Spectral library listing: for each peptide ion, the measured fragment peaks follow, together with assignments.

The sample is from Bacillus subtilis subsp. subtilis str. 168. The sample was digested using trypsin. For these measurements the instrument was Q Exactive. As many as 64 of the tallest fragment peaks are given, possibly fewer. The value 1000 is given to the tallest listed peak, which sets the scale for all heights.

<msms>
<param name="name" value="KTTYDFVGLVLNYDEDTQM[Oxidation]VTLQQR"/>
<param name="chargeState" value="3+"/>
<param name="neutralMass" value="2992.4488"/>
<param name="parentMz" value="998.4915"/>
<ms2>
  <p mz="101.071" intensity="131" annotation="imm(Q)"/>
  <p mz="103.256" intensity="46"/>
  <p mz="110.071" intensity="103"/>
  <p mz="120.081" intensity="270" annotation="imm(F)"/>
  <p mz="129.102" intensity="273"/>
  <p mz="136.076" intensity="391" annotation="imm(Y)"/>
  <p mz="147.113" intensity="61"/>
  <p mz="164.810" intensity="54"/>
  <p mz="171.113" intensity="88"/>
  <p mz="175.119" intensity="442" annotation="y1"/>
  <p mz="183.112" intensity="58"/>
  <p mz="183.149" intensity="632"/>
  <p mz="185.164" intensity="91"/>
  <p mz="187.144" intensity="126"/>
  <p mz="197.129" intensity="85"/>
  <p mz="202.082" intensity="65"/>
  <p mz="207.112" intensity="55"/>
  <p mz="211.144" intensity="844"/>
  <p mz="213.161" intensity="150"/>
  <p mz="215.140" intensity="157"/>
  <p mz="228.134" intensity="169"/>
  <p mz="230.115" intensity="55"/>
  <p mz="233.166" intensity="61"/>
  <p mz="235.107" intensity="93"/>
  <p mz="250.118" intensity="63"/>
  <p mz="261.160" intensity="94"/>
  <p mz="288.204" intensity="172"/>
  <p mz="303.177" intensity="408" annotation="y2"/>
  <p mz="305.027" intensity="103"/>
  <p mz="315.166" intensity="126"/>
  <p mz="338.183" intensity="439"/>
  <p mz="343.199" intensity="75" annotation="int(TLQ)"/>
  <p mz="358.213" intensity="1000"/>
  <p mz="396.798" intensity="55"/>
  <p mz="414.210" intensity="138" annotation="y3-NH3"/>
  <p mz="431.238" intensity="408" annotation="y3"/>
  <p mz="443.301" intensity="174"/>
  <p mz="471.296" intensity="315"/>
  <p mz="513.767" intensity="59"/>
  <p mz="544.320" intensity="388" annotation="y4"/>
  <p mz="570.366" intensity="107"/>
  <p mz="645.366" intensity="677" annotation="y5"/>
  <p mz="744.427" intensity="223" annotation="y6"/>
  <p mz="745.445" intensity="97"/>
  <p mz="756.353" intensity="64" annotation="b6"/>
  <p mz="827.470" intensity="100" annotation="y7-CH4SO"/>
  <p mz="855.422" intensity="98" annotation="b7"/>
  <p mz="891.459" intensity="225" annotation="y7"/>
  <p mz="913.459" intensity="65"/>
  <p mz="967.441" intensity="125"/>
  <p mz="1025.520" intensity="288" annotation="b9"/>
  <p mz="1061.528" intensity="109" annotation="y18-NH3^2+"/>
  <p mz="1124.588" intensity="306" annotation="b10"/>
  <p mz="1125.614" intensity="154"/>
  <p mz="1183.055" intensity="158"/>
  <p mz="1200.615" intensity="376"/>
  <p mz="1233.090" intensity="113"/>
  <p mz="1233.575" intensity="65"/>
  <p mz="1237.659" intensity="67" annotation="b11"/>
  <p mz="2789.970" intensity="71"/>
</ms2>
</msms>
How sure: 0.99

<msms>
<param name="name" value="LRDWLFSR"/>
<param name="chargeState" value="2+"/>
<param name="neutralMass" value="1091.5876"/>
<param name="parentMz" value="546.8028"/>
<ms2>
  <p mz="110.072" intensity="58"/>
  <p mz="112.087" intensity="32" annotation="imm(R-NH3)"/>
  <p mz="113.071" intensity="22"/>
  <p mz="115.087" intensity="26"/>
  <p mz="116.071" intensity="18"/>
  <p mz="120.081" intensity="148" annotation="imm(F)"/>
  <p mz="129.102" intensity="92"/>
  <p mz="130.063" intensity="20"/>
  <p mz="130.086" intensity="21"/>
  <p mz="136.076" intensity="105"/>
  <p mz="141.066" intensity="19"/>
  <p mz="147.112" intensity="32"/>
  <p mz="156.113" intensity="15"/>
  <p mz="158.092" intensity="57" annotation="y1-NH3"/>
  <p mz="169.061" intensity="21"/>
  <p mz="175.119" intensity="169" annotation="y1"/>
  <p mz="183.113" intensity="13"/>
  <p mz="185.165" intensity="25"/>
  <p mz="186.088" intensity="90"/>
  <p mz="200.139" intensity="13"/>
  <p mz="201.123" intensity="14"/>
  <p mz="211.144" intensity="13"/>
  <p mz="215.139" intensity="16"/>
  <p mz="231.112" intensity="25"/>
  <p mz="235.117" intensity="12"/>
  <p mz="243.135" intensity="14"/>
  <p mz="245.125" intensity="46" annotation="y2-NH3"/>
  <p mz="253.166" intensity="103" annotation="b2-NH3"/>
  <p mz="254.150" intensity="18"/>
  <p mz="259.108" intensity="17"/>
  <p mz="260.197" intensity="14"/>
  <p mz="262.152" intensity="23" annotation="y2"/>
  <p mz="270.193" intensity="29" annotation="b2"/>
  <p mz="288.203" intensity="37"/>
  <p mz="299.169" intensity="23"/>
  <p mz="313.234" intensity="20"/>
  <p mz="328.697" intensity="15"/>
  <p mz="368.192" intensity="26" annotation="b3-NH3"/>
  <p mz="385.220" intensity="65" annotation="b3"/>
  <p mz="392.192" intensity="21" annotation="y3-NH3"/>
  <p mz="409.218" intensity="51" annotation="y3"/>
  <p mz="481.744" intensity="19" annotation="y7-NH3^2+"/>
  <p mz="522.306" intensity="40" annotation="y4"/>
  <p mz="552.279" intensity="35"/>
  <p mz="571.291" intensity="34"/>
  <p mz="656.388" intensity="12" annotation="a5"/>
  <p mz="659.347" intensity="21"/>
  <p mz="665.361" intensity="61"/>
  <p mz="684.382" intensity="70" annotation="b5"/>
  <p mz="708.383" intensity="110" annotation="y5"/>
  <p mz="770.392" intensity="11"/>
  <p mz="776.388" intensity="17"/>
  <p mz="794.404" intensity="53"/>
  <p mz="803.455" intensity="28" annotation="a6"/>
  <p mz="805.404" intensity="15" annotation="y6-H2O"/>
  <p mz="823.411" intensity="138" annotation="y6"/>
  <p mz="831.452" intensity="37" annotation="b6"/>
  <p mz="890.494" intensity="18" annotation="a7"/>
  <p mz="907.486" intensity="35"/>
  <p mz="918.479" intensity="17" annotation="b7"/>
  <p mz="936.498" intensity="35"/>
  <p mz="962.488" intensity="41" annotation="y7-NH3"/>
  <p mz="1074.576" intensity="54"/>
  <p mz="1092.596" intensity="1000" annotation="p"/>
</ms2>
</msms>
How sure: 0.99